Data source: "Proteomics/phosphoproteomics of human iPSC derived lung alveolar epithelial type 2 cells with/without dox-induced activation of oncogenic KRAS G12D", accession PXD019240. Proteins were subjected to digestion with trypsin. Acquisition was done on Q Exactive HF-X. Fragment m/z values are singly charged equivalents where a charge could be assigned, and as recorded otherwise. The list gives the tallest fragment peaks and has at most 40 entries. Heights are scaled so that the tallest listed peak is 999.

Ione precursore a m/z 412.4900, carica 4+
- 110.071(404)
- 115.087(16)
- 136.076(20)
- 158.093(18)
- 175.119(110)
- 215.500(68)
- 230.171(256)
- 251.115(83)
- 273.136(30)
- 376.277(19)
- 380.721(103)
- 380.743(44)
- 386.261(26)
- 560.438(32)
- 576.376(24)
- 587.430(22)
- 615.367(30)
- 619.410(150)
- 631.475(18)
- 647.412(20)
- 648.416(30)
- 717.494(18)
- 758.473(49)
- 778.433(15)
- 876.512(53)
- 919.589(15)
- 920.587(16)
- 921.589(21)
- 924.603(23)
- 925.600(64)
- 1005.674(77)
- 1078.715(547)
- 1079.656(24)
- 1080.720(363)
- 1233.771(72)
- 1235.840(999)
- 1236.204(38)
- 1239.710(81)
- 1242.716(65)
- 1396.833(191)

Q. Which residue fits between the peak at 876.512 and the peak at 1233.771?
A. The match is lysine (K) with a TMT 6/10/11-plex tag: gap 357.259, residue mass 357.258.

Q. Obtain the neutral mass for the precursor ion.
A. Neutral mass: 1645.931 Da; formula: (m/z − 1.00728) × 4.

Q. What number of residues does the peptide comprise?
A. Residues: 10.

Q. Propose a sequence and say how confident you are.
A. [Acetyl]-AHYK[TMT6plex]AADSK[TMT6plex]R
Assignment confidence: almost certain

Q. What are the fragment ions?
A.
ion	m/z
immonium H	110.071
immonium Y	136.076
y1-17	158.093
y1	175.119
intact tag	230.171
b2	251.115
int(K[TMT6plex]AAD)	615.367
y3	619.410
y6	876.512
y7	1233.771
y8	1396.833

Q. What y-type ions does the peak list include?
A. y1, y3, y6, y7 and y8.

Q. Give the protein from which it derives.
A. c-Myc-binding protein (MYCBP, Q99417), residues 2 to 11.